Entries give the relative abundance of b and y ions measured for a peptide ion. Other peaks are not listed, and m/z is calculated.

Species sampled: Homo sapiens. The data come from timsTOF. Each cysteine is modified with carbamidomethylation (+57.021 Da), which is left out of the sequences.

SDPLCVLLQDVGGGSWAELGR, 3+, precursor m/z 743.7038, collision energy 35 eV
* 232.140 -> 77 "y_2"
* 300.119 -> 59 "b_3"
* 345.224 -> 55 "y_3"
* 366.195 -> 90 "y_6^2"
* 409.711 -> 100 "y_7^2"
* 413.203 -> 43 "b_4"
* 474.267 -> 69 "y_4"
* 495.244 -> 60 "y_10^2"
* 545.304 -> 73 "y_5"
* 573.234 -> 50 "b_5"
* 666.321 -> 44 "y_13^2"
* 672.302 -> 64 "b_6"
* 722.863 -> 52 "y_14^2"
* 731.383 -> 29 "y_6"
* 779.405 -> 95 "y_15^2"
* 785.386 -> 33 "b_7"
* 818.416 -> 44 "y_7"
* 875.437 -> 34 "y_8"
* 898.470 -> 60 "b_8"
* 932.458 -> 54 "y_9"
* 989.480 -> 43 "y_10"
* 1088.548 -> 33 "y_11"
* 1141.556 -> 29 "b_10"
* 1203.575 -> 47 "y_12"
* 1240.624 -> 47 "b_11"
* 1331.634 -> 27 "y_13"

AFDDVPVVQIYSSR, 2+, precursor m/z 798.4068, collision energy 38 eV
* 219.113 -> 6 "b_2"
* 334.140 -> 7 "b_3"
* 349.183 -> 15 "y_3"
* 449.167 -> 66 "b_4"
* 512.246 -> 22 "y_4"
* 548.235 -> 22 "b_5"
* 625.330 -> 13 "y_5"
* 645.288 -> 13 "b_6"
* 753.389 -> 13 "y_6"
* 843.425 -> 8 "b_8"
* 852.457 -> 12 "y_7"
* 951.526 -> 8 "y_8"
* 971.483 -> 14 "b_9"
* 1048.579 -> 100 "y_9"
* 1084.567 -> 10 "b_10"
* 1262.674 -> 18 "y_11"
* 1334.663 -> 7 "b_12"
* 1377.701 -> 21 "y_12"

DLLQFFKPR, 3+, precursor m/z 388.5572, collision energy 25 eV
* 272.172 -> 100 "y_2"
* 400.267 -> 36 "y_3"
* 411.735 -> 89 "y_6^2"
* 468.277 -> 89 "y_7^2"
* 547.335 -> 91 "y_4"
* 694.404 -> 97 "y_5"
* 822.462 -> 27 "y_6"

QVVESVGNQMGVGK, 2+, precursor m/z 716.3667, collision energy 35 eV
* 228.134 -> 52 "b_2"
* 303.203 -> 43 "y_3"
* 327.203 -> 59 "b_3"
* 360.224 -> 32 "y_4"
* 456.245 -> 84 "b_4"
* 491.265 -> 48 "y_5"
* 543.277 -> 38 "b_5"
* 619.323 -> 40 "y_6"
* 642.346 -> 56 "b_6"
* 699.367 -> 22 "b_7"
* 733.366 -> 46 "y_7"
* 790.388 -> 100 "y_8"
* 813.410 -> 30 "b_8"
* 889.456 -> 34 "y_9"
* 941.469 -> 18 "b_9"
* 976.488 -> 56 "y_10"
* 1072.509 -> 32 "b_10"
* 1105.531 -> 51 "y_11"
* 1204.599 -> 39 "y_12"
* 1303.667 -> 34 "y_13"

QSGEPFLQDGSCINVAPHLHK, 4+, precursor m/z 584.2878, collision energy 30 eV
* 216.098 -> 25 "b_2"
* 284.172 -> 32 "y_2"
* 316.187 -> 22 "y_5^2"
* 397.256 -> 19 "y_3"
* 402.162 -> 18 "b_4"
* 458.262 -> 32 "y_8^2"
* 499.215 -> 12 "b_5"
* 514.804 -> 43 "y_9^2"
* 534.315 -> 16 "y_4"
* 594.819 -> 26 "y_10^2"
* 631.367 -> 24 "y_5"
* 638.335 -> 20 "y_11^2"
* 646.283 -> 100 "b_6"
* 666.846 -> 26 "y_12^2"
* 702.405 -> 31 "y_6"
* 724.359 -> 12 "y_13^2"
* 759.367 -> 30 "b_7"
* 788.388 -> 25 "y_14^2"
* 801.473 -> 22 "y_7"
* 844.930 -> 26 "y_15^2"
* 915.516 -> 16 "y_8"
* 1028.600 -> 23 "y_9"

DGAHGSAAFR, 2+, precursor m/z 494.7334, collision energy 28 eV
* 322.187 -> 34 "y_2"
* 381.152 -> 24 "b_4"
* 393.224 -> 21 "y_3"
* 438.173 -> 61 "b_5"
* 464.262 -> 23 "y_4"
* 525.205 -> 15 "b_6"
* 551.294 -> 42 "y_5"
* 596.242 -> 22 "b_7"
* 608.315 -> 100 "y_6"
* 667.279 -> 15 "b_8"
* 745.374 -> 43 "y_7"
* 814.348 -> 18 "b_9"
* 816.411 -> 18 "y_8"
* 873.433 -> 13 "y_9"

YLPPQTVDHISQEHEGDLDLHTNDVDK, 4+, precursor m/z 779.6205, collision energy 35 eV
* 262.140 -> 30 "y_2"
* 277.155 -> 24 "b_2"
* 414.696 -> 42 "y_7^2"
* 471.238 -> 84 "y_8^2"
* 585.293 -> 59 "y_10^2"
* 671.318 -> 37 "y_12^2"
* 690.351 -> 36 "b_12^2"
* 691.326 -> 33 "y_6"
* 754.873 -> 41 "b_13^2"
* 828.385 -> 21 "y_7"
* 868.890 -> 37 "y_15^2"
* 932.919 -> 100 "y_16^2"
* 976.435 -> 20 "y_17^2"
* 1056.496 -> 32 "y_9"
* 1088.003 -> 16 "b_19^2"
* 1169.580 -> 14 "y_10"
* 1371.634 -> 20 "y_24^2"

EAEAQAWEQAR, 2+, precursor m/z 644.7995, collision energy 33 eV
* 246.156 -> 24 "y_2"
* 330.130 -> 48 "b_3"
* 374.215 -> 58 "y_3"
* 401.167 -> 28 "b_4"
* 503.257 -> 40 "y_4"
* 529.225 -> 38 "b_5"
* 600.262 -> 37 "b_6"
* 689.337 -> 43 "y_5"
* 760.374 -> 100 "y_6"
* 888.432 -> 33 "y_7"
* 959.469 -> 35 "y_8"
* 1088.512 -> 43 "y_9"

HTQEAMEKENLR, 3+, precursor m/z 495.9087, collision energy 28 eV
* 239.114 -> 19 "b_2"
* 288.203 -> 24 "y_2"
* 330.195 -> 28 "y_5^2"
* 367.172 -> 28 "b_3"
* 402.246 -> 100 "y_3"
* 460.237 -> 30 "y_7^2"
* 478.219 -> 19 "b_8^2"
* 495.755 -> 48 "y_8^2"
* 496.215 -> 44 "b_4"
* 531.289 -> 74 "y_4"
* 560.277 -> 37 "y_9^2"
* 567.252 -> 56 "b_5"
* 624.306 -> 34 "y_10^2"
* 659.383 -> 79 "y_5"
* 674.830 -> 50 "y_11^2"
* 698.293 -> 40 "b_6"
* 788.426 -> 77 "y_6"
* 827.335 -> 19 "b_7"
* 919.467 -> 25 "y_7"
* 955.430 -> 13 "b_8"
* 990.504 -> 15 "y_8"
* 1119.546 -> 29 "y_9"

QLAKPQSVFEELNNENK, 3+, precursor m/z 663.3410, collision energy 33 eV
* 504.241 -> 93 "y_4"
* 618.284 -> 100 "y_5"
* 618.299 -> 61 "y_10^2"
* 731.368 -> 52 "y_6"
* 753.425 -> 32 "b_7"
* 799.912 -> 77 "b_14^2"
* 852.494 -> 63 "b_8"
* 860.411 -> 45 "y_7"
* 873.936 -> 81 "y_15^2"
* 921.455 -> 60 "b_16^2"
* 930.479 -> 56 "y_16^2"
* 989.453 -> 50 "y_8"
* 1136.522 -> 72 "y_9"
* 1322.622 -> 56 "y_11"

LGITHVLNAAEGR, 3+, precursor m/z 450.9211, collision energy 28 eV
* 232.140 -> 25 "y_2"
* 261.655 -> 59 "b_5^2"
* 361.183 -> 18 "y_3"
* 432.220 -> 41 "y_4"
* 483.759 -> 43 "y_9^2"
* 503.257 -> 14 "y_5"
* 522.303 -> 17 "b_5"
* 534.283 -> 28 "y_10^2"
* 617.300 -> 79 "y_6"
* 619.336 -> 100 "y_12^2"
* 621.372 -> 25 "b_6"
* 730.384 -> 35 "y_7"
* 734.456 -> 61 "b_7"
* 829.453 -> 49 "y_8"
* 848.499 -> 20 "b_8"
* 919.536 -> 19 "b_9"
* 966.512 -> 13 "y_9"
* 1067.559 -> 37 "y_10"

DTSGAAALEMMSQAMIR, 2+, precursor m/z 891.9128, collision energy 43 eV
* 288.203 -> 36 "y_2"
* 361.135 -> 46 "b_4"
* 419.243 -> 85 "y_3"
* 432.173 -> 64 "b_5"
* 490.281 -> 32 "y_4"
* 503.210 -> 61 "b_6"
* 574.247 -> 100 "b_7"
* 618.339 -> 48 "y_5"
* 687.331 -> 47 "b_8"
* 705.371 -> 61 "y_6"
* 816.373 -> 55 "b_9"
* 836.412 -> 50 "y_7"
* 947.414 -> 48 "b_10"
* 967.452 -> 60 "y_8"
* 1078.454 -> 26 "b_11"
* 1096.495 -> 48 "y_9"
* 1209.579 -> 40 "y_10"
* 1280.616 -> 66 "y_11"
* 1293.545 -> 33 "b_13"
* 1351.653 -> 62 "y_12"
* 1495.623 -> 27 "b_15"
* 1566.744 -> 15 "y_15"

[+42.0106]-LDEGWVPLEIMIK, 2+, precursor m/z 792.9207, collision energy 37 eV
* 260.197 -> 14 "y_2"
* 271.129 -> 24 "b_2"
* 391.237 -> 6 "y_3"
* 400.171 -> 71 "b_3"
* 457.193 -> 42 "b_4"
* 504.321 -> 12 "y_4"
* 633.364 -> 19 "y_5"
* 643.272 -> 38 "b_5"
* 742.341 -> 18 "b_6"
* 839.393 -> 22 "b_7"
* 843.501 -> 100 "y_7"
* 942.569 -> 34 "y_8"
* 952.477 -> 14 "b_8"
* 1081.520 -> 13 "b_9"
* 1128.649 -> 22 "y_9"
* 1185.670 -> 17 "y_10"
* 1314.713 -> 14 "y_11"
* 1429.740 -> 11 "y_12"